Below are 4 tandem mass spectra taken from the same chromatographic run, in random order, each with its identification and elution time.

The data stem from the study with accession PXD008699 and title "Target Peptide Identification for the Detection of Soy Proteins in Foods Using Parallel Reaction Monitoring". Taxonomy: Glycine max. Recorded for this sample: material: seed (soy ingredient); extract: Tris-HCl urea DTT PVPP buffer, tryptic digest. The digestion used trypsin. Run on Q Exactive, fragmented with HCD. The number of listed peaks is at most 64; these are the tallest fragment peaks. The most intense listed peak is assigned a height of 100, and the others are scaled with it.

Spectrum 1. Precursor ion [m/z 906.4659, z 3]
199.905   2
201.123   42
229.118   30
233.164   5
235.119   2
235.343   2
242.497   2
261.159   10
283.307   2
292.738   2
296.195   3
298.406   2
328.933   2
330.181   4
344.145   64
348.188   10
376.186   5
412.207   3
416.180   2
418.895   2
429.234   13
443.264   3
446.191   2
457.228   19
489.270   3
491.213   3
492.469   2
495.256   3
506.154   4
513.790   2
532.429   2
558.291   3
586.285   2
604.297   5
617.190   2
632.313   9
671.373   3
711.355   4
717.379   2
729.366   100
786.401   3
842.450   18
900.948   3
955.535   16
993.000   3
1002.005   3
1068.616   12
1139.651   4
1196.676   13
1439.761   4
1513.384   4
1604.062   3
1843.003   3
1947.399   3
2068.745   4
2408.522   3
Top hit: DLDIFLSIVDM(ox)NEGALLLPHFNSK
Reliability: almost certain
Other contenders: nothing close
Matched peaks:
199.905   2 = unknown
201.123   42 = a2
229.118   30 = b2
233.164   5 = internal-IF-CO
235.119   2 = internal-PH
235.343   2 = unknown
242.497   2 = unknown
261.159   10 = internal-IF
283.307   2 = unknown
292.738   2 = unknown
296.195   3 = unknown
298.406   2 = unknown
328.933   2 = unknown
330.181   4 = unknown
344.145   64 = b3
348.188   10 = y3
376.186   5 = internal-DIF
412.207   3 = unknown
416.180   2 = unknown
418.895   2 = unknown
429.234   13 = a4
443.264   3 = unknown
446.191   2 = unknown
457.228   19 = b4
489.270   3 = internal-LDIF
491.213   3 = unknown
492.469   2 = unknown
495.256   3 = y4
506.154   4 = internal-DM(ox)NE
513.790   2 = unknown
532.429   2 = unknown
558.291   3 = unknown
586.285   2 = b5-H2O
604.297   5 = b5
617.190   2 = unknown
632.313   9 = y5
671.373   3 = unknown
711.355   4 = y6-H2O
717.379   2 = b6
729.366   100 = y6
786.401   3 = b7-H2O
842.450   18 = y7
900.948   3 = y16++
955.535   16 = y8
993.000   3 = unknown
1002.005   3 = unknown
1068.616   12 = y9
1139.651   4 = y10
1196.676   13 = y11
1439.761   4 = y13
1513.384   4 = unknown
1604.062   3 = unknown
1843.003   3 = unknown
1947.399   3 = unknown
2068.745   4 = unknown
2408.522   3 = unknown
Retention time: 64.6 min

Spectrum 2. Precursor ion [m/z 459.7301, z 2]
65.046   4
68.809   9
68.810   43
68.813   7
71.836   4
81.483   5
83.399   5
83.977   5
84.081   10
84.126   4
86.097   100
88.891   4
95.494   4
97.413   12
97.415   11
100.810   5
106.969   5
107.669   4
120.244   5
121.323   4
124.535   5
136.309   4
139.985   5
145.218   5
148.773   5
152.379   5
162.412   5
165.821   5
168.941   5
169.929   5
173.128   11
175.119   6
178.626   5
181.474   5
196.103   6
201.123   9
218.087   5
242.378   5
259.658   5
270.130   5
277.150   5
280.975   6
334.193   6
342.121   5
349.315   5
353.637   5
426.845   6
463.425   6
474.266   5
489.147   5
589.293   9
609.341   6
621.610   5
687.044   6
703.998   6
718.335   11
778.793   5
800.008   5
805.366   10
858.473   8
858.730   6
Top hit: LSEDEAVR
Reliability: almost certain
Other contenders: nothing close
Matched peaks:
65.046   4 = unknown
68.809   9 = unknown
68.810   43 = unknown
68.813   7 = unknown
71.836   4 = unknown
81.483   5 = unknown
83.399   5 = unknown
83.977   5 = unknown
84.081   10 = unknown
84.126   4 = unknown
86.097   100 = imm(L/I)
88.891   4 = unknown
95.494   4 = unknown
97.413   12 = unknown
97.415   11 = unknown
100.810   5 = unknown
106.969   5 = unknown
107.669   4 = unknown
120.244   5 = unknown
121.323   4 = unknown
124.535   5 = unknown
136.309   4 = unknown
139.985   5 = unknown
145.218   5 = unknown
148.773   5 = unknown
152.379   5 = unknown
162.412   5 = unknown
165.821   5 = unknown
168.941   5 = unknown
169.929   5 = unknown
173.128   11 = a2
175.119   6 = y1
178.626   5 = unknown
181.474   5 = unknown
196.103   6 = unknown
201.123   9 = b2
218.087   5 = unknown
242.378   5 = unknown
259.658   5 = unknown
270.130   5 = unknown
277.150   5 = unknown
280.975   6 = unknown
334.193   6 = unknown
342.121   5 = unknown
349.315   5 = unknown
353.637   5 = unknown
426.845   6 = unknown
463.425   6 = unknown
474.266   5 = y4
489.147   5 = unknown
589.293   9 = y5
609.341   6 = unknown
621.610   5 = unknown
687.044   6 = unknown
703.998   6 = unknown
718.335   11 = y6
778.793   5 = unknown
800.008   5 = unknown
805.366   10 = y7
858.473   8 = unknown
858.730   6 = unknown
Retention time: 17.1 min

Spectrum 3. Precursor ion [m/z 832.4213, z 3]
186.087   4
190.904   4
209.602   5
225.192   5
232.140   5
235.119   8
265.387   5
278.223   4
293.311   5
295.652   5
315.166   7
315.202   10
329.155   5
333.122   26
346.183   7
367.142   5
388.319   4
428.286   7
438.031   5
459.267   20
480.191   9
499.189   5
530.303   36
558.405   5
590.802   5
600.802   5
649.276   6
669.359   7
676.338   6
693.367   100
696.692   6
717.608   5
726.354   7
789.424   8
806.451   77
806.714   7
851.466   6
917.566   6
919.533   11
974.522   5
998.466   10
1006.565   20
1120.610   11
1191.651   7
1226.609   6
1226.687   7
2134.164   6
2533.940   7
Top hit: NAM(ox)FVPHYTLNANSIIYALNGR
Reliability: almost certain
Other contenders: nothing close
Matched peaks:
186.087   4 = b2
190.904   4 = unknown
209.602   5 = unknown
225.192   5 = unknown
232.140   5 = y2
235.119   8 = internal-PH
265.387   5 = unknown
278.223   4 = unknown
293.311   5 = unknown
295.652   5 = unknown
315.166   7 = internal-NSI
315.202   10 = unknown
329.155   5 = y3-NH3
333.122   26 = b3
346.183   7 = y3
367.142   5 = unknown
388.319   4 = unknown
428.286   7 = unknown
438.031   5 = unknown
459.267   20 = y4
480.191   9 = b4
499.189   5 = unknown
530.303   36 = y5
558.405   5 = unknown
590.802   5 = unknown
600.802   5 = unknown
649.276   6 = unknown
669.359   7 = unknown
676.338   6 = y6-NH3
693.367   100 = y6
696.692   6 = unknown
717.608   5 = unknown
726.354   7 = internal-PHYTLN
789.424   8 = y7-NH3
806.451   77 = y7
806.714   7 = unknown
851.466   6 = unknown
917.566   6 = unknown
919.533   11 = y8
974.522   5 = unknown
998.466   10 = unknown
1006.565   20 = y9
1120.610   11 = y10
1191.651   7 = y11
1226.609   6 = unknown
1226.687   7 = unknown
2134.164   6 = unknown
2533.940   7 = unknown
Retention time: 52.3 min

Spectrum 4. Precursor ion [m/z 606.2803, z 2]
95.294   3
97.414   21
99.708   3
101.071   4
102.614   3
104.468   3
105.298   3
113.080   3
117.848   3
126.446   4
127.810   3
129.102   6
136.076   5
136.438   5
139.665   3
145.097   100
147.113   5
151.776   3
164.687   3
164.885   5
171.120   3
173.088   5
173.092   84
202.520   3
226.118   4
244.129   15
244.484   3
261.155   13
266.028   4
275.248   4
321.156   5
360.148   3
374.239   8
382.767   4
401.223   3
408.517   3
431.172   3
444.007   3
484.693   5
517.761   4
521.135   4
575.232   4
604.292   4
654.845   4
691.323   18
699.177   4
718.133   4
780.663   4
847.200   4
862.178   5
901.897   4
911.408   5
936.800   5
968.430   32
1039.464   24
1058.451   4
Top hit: TAAGGYSDDINK
Reliability: almost certain
Other contenders: nothing close
Matched peaks:
95.294   3 = unknown
97.414   21 = unknown
99.708   3 = unknown
101.071   4 = unknown
102.614   3 = unknown
104.468   3 = unknown
105.298   3 = unknown
113.080   3 = unknown
117.848   3 = unknown
126.446   4 = unknown
127.810   3 = unknown
129.102   6 = y1-H2O
136.076   5 = imm(Y)
136.438   5 = unknown
139.665   3 = unknown
145.097   100 = a2
147.113   5 = y1
151.776   3 = unknown
164.687   3 = unknown
164.885   5 = unknown
171.120   3 = unknown
173.088   5 = unknown
173.092   84 = b2
202.520   3 = unknown
226.118   4 = b3-H2O
244.129   15 = b3
244.484   3 = unknown
261.155   13 = y2
266.028   4 = unknown
275.248   4 = unknown
321.156   5 = unknown
360.148   3 = unknown
374.239   8 = y3
382.767   4 = unknown
401.223   3 = unknown
408.517   3 = unknown
431.172   3 = unknown
444.007   3 = unknown
484.693   5 = unknown
517.761   4 = unknown
521.135   4 = unknown
575.232   4 = unknown
604.292   4 = y5
654.845   4 = unknown
691.323   18 = y6
699.177   4 = unknown
718.133   4 = unknown
780.663   4 = unknown
847.200   4 = unknown
862.178   5 = unknown
901.897   4 = unknown
911.408   5 = y8
936.800   5 = unknown
968.430   32 = y9
1039.464   24 = y10
1058.451   4 = unknown
Retention time: 18.9 min